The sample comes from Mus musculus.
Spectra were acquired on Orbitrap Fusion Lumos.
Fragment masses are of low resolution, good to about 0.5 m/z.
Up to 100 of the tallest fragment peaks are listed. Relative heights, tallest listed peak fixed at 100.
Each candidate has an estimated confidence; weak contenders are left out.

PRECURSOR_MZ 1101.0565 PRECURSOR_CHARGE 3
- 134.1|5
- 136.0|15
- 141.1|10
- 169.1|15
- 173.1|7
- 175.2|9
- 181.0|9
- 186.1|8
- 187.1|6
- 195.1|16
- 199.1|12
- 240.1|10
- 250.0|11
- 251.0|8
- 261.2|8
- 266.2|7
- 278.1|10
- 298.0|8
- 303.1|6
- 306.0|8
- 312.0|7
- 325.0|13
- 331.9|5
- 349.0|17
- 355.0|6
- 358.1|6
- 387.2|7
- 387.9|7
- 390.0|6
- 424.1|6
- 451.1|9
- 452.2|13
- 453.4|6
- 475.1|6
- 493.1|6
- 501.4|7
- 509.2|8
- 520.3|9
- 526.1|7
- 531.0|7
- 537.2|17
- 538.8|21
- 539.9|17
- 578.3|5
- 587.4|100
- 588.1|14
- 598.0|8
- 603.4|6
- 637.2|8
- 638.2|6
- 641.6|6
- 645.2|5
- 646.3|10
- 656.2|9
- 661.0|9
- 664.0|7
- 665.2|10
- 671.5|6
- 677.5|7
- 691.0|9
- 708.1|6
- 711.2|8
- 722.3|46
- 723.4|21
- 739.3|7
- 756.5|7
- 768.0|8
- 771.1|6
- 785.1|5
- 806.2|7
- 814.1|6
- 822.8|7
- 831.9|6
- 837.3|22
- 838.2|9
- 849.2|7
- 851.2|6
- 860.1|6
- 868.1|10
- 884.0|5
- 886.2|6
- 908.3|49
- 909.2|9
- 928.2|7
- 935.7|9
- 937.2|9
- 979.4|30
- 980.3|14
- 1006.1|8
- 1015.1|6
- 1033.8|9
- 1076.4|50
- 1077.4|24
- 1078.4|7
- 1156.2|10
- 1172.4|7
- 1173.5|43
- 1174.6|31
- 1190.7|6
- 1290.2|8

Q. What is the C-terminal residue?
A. Residue: arginine (R).

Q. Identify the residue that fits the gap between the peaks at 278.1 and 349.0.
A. Difference 70.9, in line with alanine (A) (residue mass 71.0).

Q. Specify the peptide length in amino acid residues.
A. The peptide is 30 residues long.

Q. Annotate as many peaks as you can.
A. y3 at 303.1; y4 at 390.0; y5 at 537.2; y6 at 665.2; y7 at 722.3; y8 at 837.3; y9 at 908.3; y10 at 979.4; y11 at 1076.4; y11^2 at 538.8; y12 at 1173.5; y12^2 at 587.4; b2 at 278.1; b3 at 349.0; b23^2 at 1290.2; y5-NH3 at 520.3; b15-H3PO4^2 at 849.2; a2 at 250.0; y1 or b3^2 at 175.2; imm Y at 136.0; y7 isotope at 723.4; y8 isotope at 838.2; y9 isotope at 909.2; y10 isotope at 980.3; y11 isotope at 1077.4; y12 isotope at 1174.6

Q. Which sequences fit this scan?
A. NYAGEEEEEGS(+79.97)GS(+79.97)S(+79.97)EGFEPPAADGQFSGAR (very high)

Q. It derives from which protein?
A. Y-box-binding protein 3 (Ybx3, Q9JKB3), residues 183 to 212.

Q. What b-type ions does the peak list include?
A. b2, b3 and b23.